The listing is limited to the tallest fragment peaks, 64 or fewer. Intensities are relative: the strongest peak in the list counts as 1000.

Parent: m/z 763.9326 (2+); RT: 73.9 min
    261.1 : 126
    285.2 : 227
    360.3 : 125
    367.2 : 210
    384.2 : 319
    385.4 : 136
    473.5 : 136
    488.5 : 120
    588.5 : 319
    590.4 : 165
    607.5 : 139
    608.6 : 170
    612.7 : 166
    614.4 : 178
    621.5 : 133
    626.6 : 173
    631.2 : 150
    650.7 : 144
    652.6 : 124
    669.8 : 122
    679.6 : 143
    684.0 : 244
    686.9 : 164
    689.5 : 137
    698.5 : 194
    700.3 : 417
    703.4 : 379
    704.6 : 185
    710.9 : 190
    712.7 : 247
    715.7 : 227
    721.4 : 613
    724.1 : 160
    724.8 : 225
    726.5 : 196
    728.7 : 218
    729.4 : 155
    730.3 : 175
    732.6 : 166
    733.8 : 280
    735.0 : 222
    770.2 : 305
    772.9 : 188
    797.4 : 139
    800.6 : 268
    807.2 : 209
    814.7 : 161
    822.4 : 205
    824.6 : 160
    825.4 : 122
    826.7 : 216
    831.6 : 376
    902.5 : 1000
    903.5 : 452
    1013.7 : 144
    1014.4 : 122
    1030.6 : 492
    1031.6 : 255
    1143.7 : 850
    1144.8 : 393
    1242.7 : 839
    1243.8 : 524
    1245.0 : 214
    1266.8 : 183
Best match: IK[Carbamyl]VLQAQDDLVNK
Conf.: 0.90
PTMs: carbamylation on K2 | Precursor error: +2.8 ppm | Backbone bonds with an ion: 9 of 12
Matched peaks: {"285.2": "b2", "360.3": "y3", "384.2": "b3", "588.5": "y5", "607.5": "b5-H2O", "703.4": "y6", "704.6": "y6 M+1", "824.6": "b7", "831.6": "y7", "902.5": "y8", "903.5": "y8 M+1", "1030.6": "y9", "1031.6": "y9 M+1", "1143.7": "y10", "1144.8": "y10 M+1", "1242.7": "y11", "1243.8": "y11 M+1", "1266.8": "b11"}

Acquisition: Species listed for the study: Triticum aestivum and [Pennisetum] glaucum subsp. monodii. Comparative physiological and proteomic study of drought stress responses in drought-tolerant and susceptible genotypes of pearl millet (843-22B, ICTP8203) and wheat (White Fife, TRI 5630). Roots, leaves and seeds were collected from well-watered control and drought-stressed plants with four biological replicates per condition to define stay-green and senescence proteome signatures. Recorded for this sample: extract: total protein, SDS-PAGE pre-fractionated, in-gel tryptic digest. The peptides come from proteins digested with trypsin. Acquisition details: instrument LTQ Orbitrap Elite, fragmentation CID. Fragment tolerance: 0.5 m/z.